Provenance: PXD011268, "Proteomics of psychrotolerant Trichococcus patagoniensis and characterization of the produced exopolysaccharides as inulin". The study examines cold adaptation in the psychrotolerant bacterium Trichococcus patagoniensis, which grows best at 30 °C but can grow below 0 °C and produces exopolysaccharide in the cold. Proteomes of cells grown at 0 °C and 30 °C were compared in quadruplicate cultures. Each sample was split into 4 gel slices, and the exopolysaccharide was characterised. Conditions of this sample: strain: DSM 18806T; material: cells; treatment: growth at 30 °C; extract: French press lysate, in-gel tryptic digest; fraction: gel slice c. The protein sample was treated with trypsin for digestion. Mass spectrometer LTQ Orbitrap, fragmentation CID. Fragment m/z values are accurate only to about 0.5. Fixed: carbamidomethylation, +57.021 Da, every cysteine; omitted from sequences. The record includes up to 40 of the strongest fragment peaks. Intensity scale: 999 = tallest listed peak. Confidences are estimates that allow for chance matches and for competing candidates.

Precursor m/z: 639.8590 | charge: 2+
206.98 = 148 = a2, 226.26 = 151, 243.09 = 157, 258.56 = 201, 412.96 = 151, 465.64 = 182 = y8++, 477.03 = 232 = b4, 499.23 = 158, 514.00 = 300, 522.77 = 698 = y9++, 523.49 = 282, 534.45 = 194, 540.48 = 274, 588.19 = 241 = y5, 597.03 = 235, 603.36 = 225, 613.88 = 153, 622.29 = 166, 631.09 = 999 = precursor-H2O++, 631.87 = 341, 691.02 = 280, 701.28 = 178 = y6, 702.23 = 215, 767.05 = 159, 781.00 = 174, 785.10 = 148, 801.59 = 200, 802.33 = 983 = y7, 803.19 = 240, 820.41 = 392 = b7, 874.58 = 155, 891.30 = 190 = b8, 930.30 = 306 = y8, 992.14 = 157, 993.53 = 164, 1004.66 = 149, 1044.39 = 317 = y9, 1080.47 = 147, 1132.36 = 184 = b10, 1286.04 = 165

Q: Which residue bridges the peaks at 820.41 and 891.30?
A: They sit 70.89 apart, and that matches alanine (A) (residue mass 71.04).

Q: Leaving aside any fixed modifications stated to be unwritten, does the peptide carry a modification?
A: No modifications to list.

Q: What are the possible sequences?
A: SFNKTLEALQK (confident)